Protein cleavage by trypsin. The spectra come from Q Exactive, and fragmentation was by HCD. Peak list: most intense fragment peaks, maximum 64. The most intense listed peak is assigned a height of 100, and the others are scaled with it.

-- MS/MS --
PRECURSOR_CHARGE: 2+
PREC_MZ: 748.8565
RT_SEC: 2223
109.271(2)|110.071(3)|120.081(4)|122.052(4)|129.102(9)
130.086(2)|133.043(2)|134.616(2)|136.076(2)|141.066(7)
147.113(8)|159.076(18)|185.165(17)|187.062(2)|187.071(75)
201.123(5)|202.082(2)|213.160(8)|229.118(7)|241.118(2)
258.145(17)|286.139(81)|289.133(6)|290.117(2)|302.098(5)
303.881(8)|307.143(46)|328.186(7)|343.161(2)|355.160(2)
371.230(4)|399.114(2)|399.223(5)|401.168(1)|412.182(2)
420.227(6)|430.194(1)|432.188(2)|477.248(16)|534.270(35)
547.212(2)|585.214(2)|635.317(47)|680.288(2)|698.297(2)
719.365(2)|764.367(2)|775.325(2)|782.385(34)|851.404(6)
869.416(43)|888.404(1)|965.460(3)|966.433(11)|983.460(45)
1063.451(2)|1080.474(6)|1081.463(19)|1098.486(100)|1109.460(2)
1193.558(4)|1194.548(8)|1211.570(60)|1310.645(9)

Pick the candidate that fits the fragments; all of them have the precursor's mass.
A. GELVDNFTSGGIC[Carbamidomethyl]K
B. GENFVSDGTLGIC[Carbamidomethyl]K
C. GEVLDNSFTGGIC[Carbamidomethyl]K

Choice C, GEVLDNSFTGGIC[Carbamidomethyl]K. Matches among the b and y ions: 11 for A, 6 for B and 15 for C.

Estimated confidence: 99%
Identified fragments:
  1098.486 y(10)
  286.139 b(3)
  187.071 b(2)
  1211.570 y(11)
  635.317 y(6)
  307.143 y(2)
  983.460 y(9)
  869.416 y(8)
  534.270 y(5)
  782.385 y(7)
  1081.463 y(10)-NH3
  159.076 a(2)
  185.165 internal VL-CO
  258.145 a(3)
  477.248 y(4)
  966.433 y(9)-NH3
  129.102 y(1)-H2O
  1310.645 y(12)
  147.113 y(1)
  1194.548 y(11)-NH3
  213.160 internal VL
  229.118 internal EV
  328.186 internal VLD
  289.133 y(2)-H2O
  1080.474 y(10)-H2O
  851.404 y(8)-H2O
  420.227 y(3)
  201.123 internal EV-CO
  399.223 b(4)
  120.081 immonium F
  1193.558 y(11)-H2O
  371.230 a(4)
  130.086 y(1)-NH3
  133.043 immonium C(cam)
  764.367 y(7)-H2O
  698.297 b(7)-NH3
  290.117 y(2)-NH3
  343.161 internal LDN
  202.082 internal NS
  430.194 internal LDNS